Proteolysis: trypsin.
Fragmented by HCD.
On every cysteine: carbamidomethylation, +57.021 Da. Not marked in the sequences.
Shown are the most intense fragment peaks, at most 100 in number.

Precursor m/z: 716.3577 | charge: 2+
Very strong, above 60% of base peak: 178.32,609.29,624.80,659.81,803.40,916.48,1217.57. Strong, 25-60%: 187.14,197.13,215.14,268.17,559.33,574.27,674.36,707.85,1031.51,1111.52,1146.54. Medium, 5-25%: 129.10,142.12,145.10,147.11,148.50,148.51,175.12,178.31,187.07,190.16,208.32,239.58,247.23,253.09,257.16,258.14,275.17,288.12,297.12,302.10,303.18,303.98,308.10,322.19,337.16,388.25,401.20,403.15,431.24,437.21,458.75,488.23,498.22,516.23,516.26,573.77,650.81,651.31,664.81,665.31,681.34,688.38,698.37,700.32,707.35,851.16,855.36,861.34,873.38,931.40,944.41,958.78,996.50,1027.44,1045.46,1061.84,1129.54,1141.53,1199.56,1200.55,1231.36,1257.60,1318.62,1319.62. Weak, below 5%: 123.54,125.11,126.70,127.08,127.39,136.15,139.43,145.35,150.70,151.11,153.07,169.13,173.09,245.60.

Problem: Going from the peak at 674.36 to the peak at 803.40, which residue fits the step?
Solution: Gap 129.04: glutamate (E), residue mass 129.04.

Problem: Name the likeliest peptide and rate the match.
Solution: LTADDLEDKQQR (0.99)

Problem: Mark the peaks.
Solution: 145.10 [internal TA-CO]; 173.09 [internal TA]; 175.12 [y(1)]; 187.07 [internal AD]; 187.14 [a(2)]; 197.13 [b(2)-H2O]; 215.14 [b(2)]; 257.16 [internal KQ]; 268.17 [b(3)-H2O]; 288.12 [internal TAD]; 302.10 [internal ADD]; 303.18 [y(2)]; 401.20 [b(4)]; 403.15 [internal TADD]; 431.24 [y(3)]; 458.75 [y(7)^2+]; 488.23 [a(5)]; 498.22 [b(5)-H2O]; 516.23 [b(5)]; 516.26 [y(8)^2+]; 559.33 [y(4)]; 573.77 [y(9)^2+]; 574.27 [y(9)^2+ 13C]; 609.29 [y(10)^2+]; 650.81 [y(11)-H2O^2+]; 651.31 [y(11)-H2O^2+ 13C]; 659.81 [y(11)^2+]; 674.36 [y(5)]; 707.35 [parent-H2O^2+]; 707.85 [parent-NH3^2+]; 803.40 [y(6)]; 873.38 [b(8)]; 916.48 [y(7)]; 1031.51 [y(8)]; 1111.52 [b(10)-H2O]; 1129.54 [b(10)]; 1146.54 [y(9)]; 1199.56 [y(10)-H2O]; 1200.55 [y(10)-NH3]; 1217.57 [y(10)]; 1257.60 [b(11)]; 1318.62 [y(11)]; 1319.62 [y(11) 13C]
Probably co-isolated: ALHDDGTYATIQK/2 at m/z 716.86, with 147.11 [y(1)]; 275.17 [y(2)]; 322.19 [b(3)]; 388.25 [y(3)]; 437.21 [b(4)]; 944.41 [b(9)]; 996.50 [y(9)]; 1045.46 [b(10)]